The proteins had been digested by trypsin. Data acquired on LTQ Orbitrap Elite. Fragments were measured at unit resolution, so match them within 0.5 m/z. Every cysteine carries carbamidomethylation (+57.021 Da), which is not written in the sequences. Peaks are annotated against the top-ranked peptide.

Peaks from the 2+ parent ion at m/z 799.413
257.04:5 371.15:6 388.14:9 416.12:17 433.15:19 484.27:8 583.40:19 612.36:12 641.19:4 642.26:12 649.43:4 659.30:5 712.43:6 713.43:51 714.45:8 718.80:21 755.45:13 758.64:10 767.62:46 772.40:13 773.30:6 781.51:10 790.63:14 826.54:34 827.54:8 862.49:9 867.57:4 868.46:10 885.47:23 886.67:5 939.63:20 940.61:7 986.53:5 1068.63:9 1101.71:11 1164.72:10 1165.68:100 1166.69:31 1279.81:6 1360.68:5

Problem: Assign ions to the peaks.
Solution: 1165.68 y_10; 713.43 y_6; 826.54 y_7; 1166.69 y_10 isotope; 885.47 b_9; 939.63 y_8; 583.40 y_10++; 433.15 b_5; 416.12 b_5-NH3; 790.63 p-H2O++; 772.40 b_8; 755.45 b_8-NH3; 612.36 y_5; 642.26 b_7-NH3; 868.46 b_9-NH3; 1068.63 y_9; 827.54 y_7 isotope; 714.45 y_6 isotope; 484.27 y_4; 940.61 y_8 isotope; 773.30 b_8 isotope; 1279.81 y_11; 1360.68 b_13; 659.30 b_7; 986.53 b_10; 867.57 b_9-H2O; 641.19 b_7-H2O

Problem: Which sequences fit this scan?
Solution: FGGGNPELLTQM[Oxidation]VSK[Label:2H(4)] 99%